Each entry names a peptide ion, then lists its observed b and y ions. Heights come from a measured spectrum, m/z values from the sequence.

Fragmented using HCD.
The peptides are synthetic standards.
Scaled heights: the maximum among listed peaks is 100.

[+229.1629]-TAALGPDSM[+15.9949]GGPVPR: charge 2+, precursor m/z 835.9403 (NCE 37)
  175.119 : 8 y1
  272.172 : 22 y2
  331.218 : 45 b1
  402.255 : 54 b2
  468.293 : 7 y4
  473.292 : 100 b3
  525.314 : 8 y5
  582.336 : 19 y6
  586.376 : 62 b4
  643.398 : 40 b5
  729.371 : 1 y7
  740.450 : 1 b6
  816.403 : 13 y8
  855.477 : 40 b7
  942.509 : 9 b8
  1028.483 : 3 y10
  1085.504 : 8 y11
  1089.545 : 2 b9
  1146.566 : 1 b10
  1198.589 : 3 y12
  1203.588 : 5 b11
  1269.626 : 3 y13
  1340.663 : 3 y14
  1399.709 : 2 b13

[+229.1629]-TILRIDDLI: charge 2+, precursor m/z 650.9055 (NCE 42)
  132.102 : 5 y1
  245.186 : 4 y2
  331.218 : 16 b1
  357.247 : 22 b4 2+
  413.789 : 2 b5 2+
  444.302 : 32 b2
  471.303 : 59 b6 2+
  528.816 : 100 b7 2+
  557.386 : 20 b3
  585.358 : 5 b8 2+
  713.487 : 3 b4
  744.425 : 3 y6
  857.509 : 4 y7
  941.598 : 1 b6
  970.593 : 4 y8
  1056.625 : 3 b7

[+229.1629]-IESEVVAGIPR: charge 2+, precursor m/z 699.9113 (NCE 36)
  175.119 : 16 y1
  272.172 : 31 y2
  343.254 : 25 b1
  385.256 : 3 y3
  442.277 : 7 y4
  472.297 : 23 b2
  513.314 : 11 y5
  559.329 : 9 b3
  612.383 : 13 y6
  688.371 : 49 b4
  711.451 : 23 y7
  787.440 : 75 b5
  840.494 : 11 y8
  886.508 : 38 b6
  927.526 : 50 y9
  957.545 : 28 b7
  1014.567 : 100 b8
  1056.568 : 69 y10
  1127.651 : 23 b9

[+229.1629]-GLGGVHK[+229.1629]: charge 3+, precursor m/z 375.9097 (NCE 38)
  257.171 : 27 y2 2+
  287.192 : 7 b1
  376.276 : 100 y1
  400.276 : 9 b2
  457.297 : 20 b3
  513.335 : 15 y2
  514.319 : 52 b4
  613.387 : 9 b5
  726.446 : 1 y5

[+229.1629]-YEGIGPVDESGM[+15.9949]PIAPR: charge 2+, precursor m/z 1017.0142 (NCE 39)
  175.119 : 14 y1
  272.172 : 34 y2
  343.209 : 19 y3
  393.234 : 60 b1
  456.293 : 4 y4
  522.276 : 76 b2
  553.346 : 40 y5
  579.298 : 100 b3
  692.382 : 77 b4
  749.403 : 49 b5
  757.403 : 3 y7
  846.456 : 2 b6
  945.524 : 22 b7
  973.477 : 7 y9
  1060.551 : 44 b8
  1189.594 : 10 b9
  1276.626 : 6 b10
  1333.647 : 12 b11
  1341.647 : 3 y13
  1480.683 : 4 b12

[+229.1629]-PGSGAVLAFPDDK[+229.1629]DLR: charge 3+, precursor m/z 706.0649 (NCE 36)
  175.119 : 31 y1
  288.203 : 100 y2
  380.748 : 9 y4 2+
  438.261 : 17 y5 2+
  471.276 : 4 b3
  528.298 : 5 b4
  544.301 : 11 y7 2+
  599.335 : 26 b5
  617.835 : 6 y8 2+
  698.403 : 41 b6
  709.896 : 6 y10 2+
  760.488 : 7 y4
  811.488 : 24 b7
  875.515 : 7 y5
  882.525 : 29 b8
  914.996 : 74 b14 2+
  971.538 : 14 b15 2+
  990.542 : 4 y6
  1029.593 : 14 b9
  1087.594 : 30 y7
  1234.663 : 11 y8
  1241.673 : 7 b11
  1305.700 : 11 y9
  1356.700 : 7 b12
  1418.784 : 3 y10